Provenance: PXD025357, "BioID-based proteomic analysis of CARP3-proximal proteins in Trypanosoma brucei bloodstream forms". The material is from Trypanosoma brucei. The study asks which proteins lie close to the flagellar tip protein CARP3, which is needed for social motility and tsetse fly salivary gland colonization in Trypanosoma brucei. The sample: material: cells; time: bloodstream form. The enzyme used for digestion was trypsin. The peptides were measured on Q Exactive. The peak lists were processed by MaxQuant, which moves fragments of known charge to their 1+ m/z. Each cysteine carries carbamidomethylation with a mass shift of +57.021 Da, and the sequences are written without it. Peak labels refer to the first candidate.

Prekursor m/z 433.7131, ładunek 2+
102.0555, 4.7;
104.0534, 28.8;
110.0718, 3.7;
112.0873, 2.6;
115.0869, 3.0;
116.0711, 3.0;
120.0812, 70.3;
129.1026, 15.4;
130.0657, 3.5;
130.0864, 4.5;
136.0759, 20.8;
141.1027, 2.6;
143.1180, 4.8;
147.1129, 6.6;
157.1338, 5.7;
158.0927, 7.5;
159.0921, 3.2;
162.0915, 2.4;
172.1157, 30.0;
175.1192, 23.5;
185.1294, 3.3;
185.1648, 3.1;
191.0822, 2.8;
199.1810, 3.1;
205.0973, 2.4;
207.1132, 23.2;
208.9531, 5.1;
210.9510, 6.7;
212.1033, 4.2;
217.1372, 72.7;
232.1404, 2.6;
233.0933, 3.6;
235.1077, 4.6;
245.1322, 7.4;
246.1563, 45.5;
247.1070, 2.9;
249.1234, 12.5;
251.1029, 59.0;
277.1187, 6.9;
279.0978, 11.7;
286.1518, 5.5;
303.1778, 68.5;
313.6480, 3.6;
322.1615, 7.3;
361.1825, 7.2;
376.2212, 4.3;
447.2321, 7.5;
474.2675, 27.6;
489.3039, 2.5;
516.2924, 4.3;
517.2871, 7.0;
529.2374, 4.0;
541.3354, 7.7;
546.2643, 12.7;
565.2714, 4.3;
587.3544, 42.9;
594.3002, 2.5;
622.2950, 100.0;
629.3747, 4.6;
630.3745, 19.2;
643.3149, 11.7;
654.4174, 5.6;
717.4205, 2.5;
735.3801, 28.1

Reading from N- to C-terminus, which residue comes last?
Arginine (R)

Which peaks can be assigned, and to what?
imm M = 104.0534 | imm R-NH3 = 112.0873 | imm F = 120.0812 | y1-NH3 = 158.0927 | y1 = 175.1192 | internal GF = 205.0973 | a2 = 217.1372 | b2 = 245.1322 | y2-NH3 = 286.1518 | y2 = 303.1778 | y4 = 565.2714 | y5 = 622.2950 | y6 = 735.3801

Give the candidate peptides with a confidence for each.
MLGFDQR [0.98]

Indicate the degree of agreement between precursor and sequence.
Since the calculated m/z is 433.7131, the error works out to 0.0 ppm.